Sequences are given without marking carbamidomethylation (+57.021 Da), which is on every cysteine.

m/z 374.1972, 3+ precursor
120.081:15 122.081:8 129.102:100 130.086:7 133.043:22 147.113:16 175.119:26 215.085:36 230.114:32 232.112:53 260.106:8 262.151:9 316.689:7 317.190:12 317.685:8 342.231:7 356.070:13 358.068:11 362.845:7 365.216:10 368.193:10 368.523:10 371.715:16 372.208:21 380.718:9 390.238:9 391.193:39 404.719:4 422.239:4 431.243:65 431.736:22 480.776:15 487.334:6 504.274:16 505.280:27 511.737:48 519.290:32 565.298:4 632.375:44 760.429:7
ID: CVTQLKSER
Conf.: secure
Also possible: none
Elemental formula: C45H81N15O16S; Explained intensity: 51%; Backbone bonds with an ion: 7 of 8; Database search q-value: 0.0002
Fragment matches: y(1) 175.119; y(3) 391.193; y(4) 519.290; y(5) 632.375; y(5)^2 316.689; y(6) 760.429; y(6)^2 380.718; y(7)^2 431.243; y(8)^2 480.776; b(2) 260.106; y(6)-H2O^2 371.715; y(6)-NH3^2 372.208; y(7)-H2O^2 422.239; a(1) 133.043; a(2) 232.112; prec-H2O^3 368.193; prec-NH3^3 368.523; internal-TQ 230.114

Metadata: Cleaved with trypsin. Fragmentation = HCD.